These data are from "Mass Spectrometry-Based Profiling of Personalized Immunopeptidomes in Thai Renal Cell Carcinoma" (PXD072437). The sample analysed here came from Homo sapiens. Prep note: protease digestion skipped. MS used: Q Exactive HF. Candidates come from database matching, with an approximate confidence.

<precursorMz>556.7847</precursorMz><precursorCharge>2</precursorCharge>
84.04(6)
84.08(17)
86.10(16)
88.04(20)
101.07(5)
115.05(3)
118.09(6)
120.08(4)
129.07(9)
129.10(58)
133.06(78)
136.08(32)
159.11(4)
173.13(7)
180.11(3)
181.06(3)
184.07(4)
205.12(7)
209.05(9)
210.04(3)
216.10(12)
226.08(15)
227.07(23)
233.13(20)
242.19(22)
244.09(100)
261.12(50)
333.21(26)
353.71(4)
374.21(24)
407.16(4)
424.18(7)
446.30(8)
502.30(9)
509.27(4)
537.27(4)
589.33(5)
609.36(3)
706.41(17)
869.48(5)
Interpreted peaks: 118.09 = y1; 205.12 = y2; 333.21 = y3; 446.30 = y4; 609.36 = y5; 706.41 = y6; 353.71 = y6(2+); 869.48 = y7; 244.09 = b2; 407.16 = b3; 226.08 = b2-H2O; 227.07 = b2-NH3; 88.04 = a1; 216.10 = a2; 233.13 = internal-YP-CO; 242.19 = internal-LK; 261.12 = internal-YP; 374.21 = internal-PYL; 424.18 = internal-YPY; 502.30 = internal-PYLK; 537.27 = internal-YPYL; 589.33 = internal-PYLKS; 84.04 = immonium Q-NH3; 84.08 = immonium K-NH3; 86.10 = immonium L/I; 101.07 = immonium Q; 136.08 = immonium Y
Proposed sequence: DQYPYLKSV (99%)
Modified residues: none
Chemical formula: C52H77N11O16
Monoisotopic mass: 1111.5550 Da
Mass error: -0.1 ppm
Bond coverage: 7 of 8
Organism: Homo sapiens
Precursor neutral mass: 1111.555 Da
Order not shown by the fragments: D1-Q2